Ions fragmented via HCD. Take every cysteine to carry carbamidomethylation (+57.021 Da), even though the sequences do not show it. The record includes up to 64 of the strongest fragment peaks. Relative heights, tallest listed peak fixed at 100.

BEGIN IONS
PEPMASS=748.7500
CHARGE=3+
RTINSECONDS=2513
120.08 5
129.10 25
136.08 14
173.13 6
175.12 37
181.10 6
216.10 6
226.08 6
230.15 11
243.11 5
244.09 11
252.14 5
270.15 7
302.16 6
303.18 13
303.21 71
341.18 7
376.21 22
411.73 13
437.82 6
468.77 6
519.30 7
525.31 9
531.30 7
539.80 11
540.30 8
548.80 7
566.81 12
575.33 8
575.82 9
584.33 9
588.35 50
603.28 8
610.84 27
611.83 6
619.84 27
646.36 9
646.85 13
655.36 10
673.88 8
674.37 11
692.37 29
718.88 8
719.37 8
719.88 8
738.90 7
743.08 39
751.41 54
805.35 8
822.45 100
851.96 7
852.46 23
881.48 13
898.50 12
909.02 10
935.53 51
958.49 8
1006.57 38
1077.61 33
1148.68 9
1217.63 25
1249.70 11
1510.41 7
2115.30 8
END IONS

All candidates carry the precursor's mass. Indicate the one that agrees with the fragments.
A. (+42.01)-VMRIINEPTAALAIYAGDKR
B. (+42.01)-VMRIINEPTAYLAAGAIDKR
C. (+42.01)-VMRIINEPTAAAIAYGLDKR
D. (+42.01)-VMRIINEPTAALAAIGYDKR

Answer: C

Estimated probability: 0.99
Fragment annotation:
mz,ion
175.12,y1
303.21,y2
588.35,y5
751.41,y6
376.21,y6²⁺
822.45,y7
411.73,y7²⁺
935.53,y8
1006.57,y9
1077.61,y10
1249.70,y12
673.88,y13²⁺
851.96,y16²⁺
898.50,b7
548.80,b9²⁺
610.84,b11-H2O²⁺
646.36,b12-H2O²⁺
738.90,b14-NH3²⁺
743.08,precursor-NH3³⁺
216.10,internal-NE-CO
226.08,internal-NE-H2O
244.09,internal-NE
252.14,internal-PTA-H2O
270.15,internal-PTA
341.18,internal-PTAA
136.08,immonium Y
646.85,b12-H2O²⁺ 13C
674.37,y13²⁺ 13C